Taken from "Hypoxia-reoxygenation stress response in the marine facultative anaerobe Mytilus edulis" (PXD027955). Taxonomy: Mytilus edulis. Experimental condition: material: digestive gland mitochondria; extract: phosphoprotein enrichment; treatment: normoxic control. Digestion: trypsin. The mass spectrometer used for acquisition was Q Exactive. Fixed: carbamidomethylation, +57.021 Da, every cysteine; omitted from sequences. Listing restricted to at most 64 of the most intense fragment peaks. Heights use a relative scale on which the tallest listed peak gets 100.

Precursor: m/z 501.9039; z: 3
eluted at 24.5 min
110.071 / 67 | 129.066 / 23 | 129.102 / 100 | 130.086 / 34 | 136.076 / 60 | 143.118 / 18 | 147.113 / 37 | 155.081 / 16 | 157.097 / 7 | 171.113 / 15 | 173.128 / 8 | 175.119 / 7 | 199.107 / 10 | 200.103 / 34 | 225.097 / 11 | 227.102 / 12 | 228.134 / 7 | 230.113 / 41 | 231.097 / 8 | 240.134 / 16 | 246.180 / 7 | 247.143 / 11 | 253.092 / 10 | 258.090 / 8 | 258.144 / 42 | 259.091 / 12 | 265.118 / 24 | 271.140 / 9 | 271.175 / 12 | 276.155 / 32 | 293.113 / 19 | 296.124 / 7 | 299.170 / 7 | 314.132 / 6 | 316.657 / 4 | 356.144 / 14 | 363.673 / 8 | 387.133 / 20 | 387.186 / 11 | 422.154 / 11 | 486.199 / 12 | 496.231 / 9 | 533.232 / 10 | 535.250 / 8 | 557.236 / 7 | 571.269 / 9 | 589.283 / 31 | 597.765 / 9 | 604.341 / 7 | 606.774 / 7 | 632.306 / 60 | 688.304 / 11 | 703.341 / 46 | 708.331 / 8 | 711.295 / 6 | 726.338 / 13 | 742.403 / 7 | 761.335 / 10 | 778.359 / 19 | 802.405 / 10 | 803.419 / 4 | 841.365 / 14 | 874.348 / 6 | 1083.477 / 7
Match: KYEEIDHSPEEK
Posterior probability: 0.99
Modifications: none
Elemental formula: C65H98N16O25
Calculated monoisotopic mass: 1502.6889 Da
Share of listed intensity explained: 51%
From protein: Elongation factor Tu, mitochondrial (MEDL_8704, A0A8S3QDV1)
Position in protein: 106-117
Assignments:
110.071 / 67 imm. H | 129.066 / 23 none | 129.102 / 100 y1-H2O | 130.086 / 34 y1-NH3 | 136.076 / 60 imm. Y | 143.118 / 18 none | 147.113 / 37 y1 | 155.081 / 16 none | 157.097 / 7 none | 171.113 / 15 none | 173.128 / 8 none | 175.119 / 7 none | 199.107 / 10 none | 200.103 / 34 none | 225.097 / 11 none | 227.102 / 12 none | 228.134 / 7 none | 230.113 / 41 none | 231.097 / 8 none | 240.134 / 16 none | 246.180 / 7 none | 247.143 / 11 none | 253.092 / 10 none | 258.090 / 8 none | 258.144 / 42 y2-H2O | 259.091 / 12 none | 265.118 / 24 none | 271.140 / 9 none | 271.175 / 12 none | 276.155 / 32 y2 | 293.113 / 19 none | 296.124 / 7 int. SPE-H2O | 299.170 / 7 none | 314.132 / 6 int. SPE | 316.657 / 4 none | 356.144 / 14 int. PEE | 363.673 / 8 y6++ | 387.133 / 20 none | 387.186 / 11 y3-H2O | 422.154 / 11 int. YEE | 486.199 / 12 none | 496.231 / 9 precursor-NH3+++ | 533.232 / 10 none | 535.250 / 8 none | 557.236 / 7 none | 571.269 / 9 y5-H2O | 589.283 / 31 y5 | 597.765 / 9 y10-H2O++ | 604.341 / 7 none | 606.774 / 7 y10++ | 632.306 / 60 none | 688.304 / 11 y11++ | 703.341 / 46 none | 708.331 / 8 y6-H2O | 711.295 / 6 none | 726.338 / 13 y6 | 742.403 / 7 none | 761.335 / 10 b6-NH3 | 778.359 / 19 b6 | 802.405 / 10 none | 803.419 / 4 none | 841.365 / 14 y7 | 874.348 / 6 none | 1083.477 / 7 y9
Likely also present: AGAVAPCEVK/2 at m/z 501.26, with b2 129.07, b3 200.10, y2 246.18, b4 299.17, y4 535.25, y5 632.31, y6 703.34, y7 802.41